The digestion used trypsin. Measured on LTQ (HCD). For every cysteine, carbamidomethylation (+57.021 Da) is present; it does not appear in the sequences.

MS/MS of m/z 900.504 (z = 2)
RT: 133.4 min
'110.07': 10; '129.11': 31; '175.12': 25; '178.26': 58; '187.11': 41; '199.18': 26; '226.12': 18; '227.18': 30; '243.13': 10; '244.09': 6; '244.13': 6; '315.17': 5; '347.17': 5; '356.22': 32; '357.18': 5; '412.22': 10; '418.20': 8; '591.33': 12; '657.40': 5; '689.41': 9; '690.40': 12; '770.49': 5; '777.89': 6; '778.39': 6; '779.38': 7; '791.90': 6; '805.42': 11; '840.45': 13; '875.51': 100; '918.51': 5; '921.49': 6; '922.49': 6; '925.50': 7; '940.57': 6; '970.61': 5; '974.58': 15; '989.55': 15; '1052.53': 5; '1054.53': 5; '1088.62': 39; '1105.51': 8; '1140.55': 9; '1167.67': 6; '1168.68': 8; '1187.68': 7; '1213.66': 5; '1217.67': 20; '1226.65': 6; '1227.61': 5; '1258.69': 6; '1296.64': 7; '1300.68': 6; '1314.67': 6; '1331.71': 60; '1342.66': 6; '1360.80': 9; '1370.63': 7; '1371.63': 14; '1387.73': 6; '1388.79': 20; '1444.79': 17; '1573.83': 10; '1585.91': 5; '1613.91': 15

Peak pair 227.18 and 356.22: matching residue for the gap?
For a gap of 129.04, the match is glutamate (E), with residue mass 129.04.

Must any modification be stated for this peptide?
None to report.

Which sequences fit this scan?
ILEINENVPRPLPQPA
Probability correct: 0.99

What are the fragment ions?
y2+ 187.11; y3+ 315.17; y4+ 412.22; y8+ 875.51; y9+ 974.58; y10+ 1088.62; y11+ 1217.67; y12+ 1331.71; y13+ 1444.79; y14+ 1573.83; b2+ 227.18; b3+ 356.22; b8+ 925.50; b12+ 1388.79; b14+ 1613.91; y12-NH3+ 1314.67; b11-NH3+ 1258.69; a2+ 199.18; a12+ 1360.80; a14+ 1585.91; internal-PQ 226.12; internal-LE 243.13; internal-NE 244.09; internal-EIN 357.18; internal-PRPLPQ 689.41

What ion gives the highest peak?
At m/z 875.51: y8+, corresponding to the last 8 residues (PRPLPQPA), charge 1+.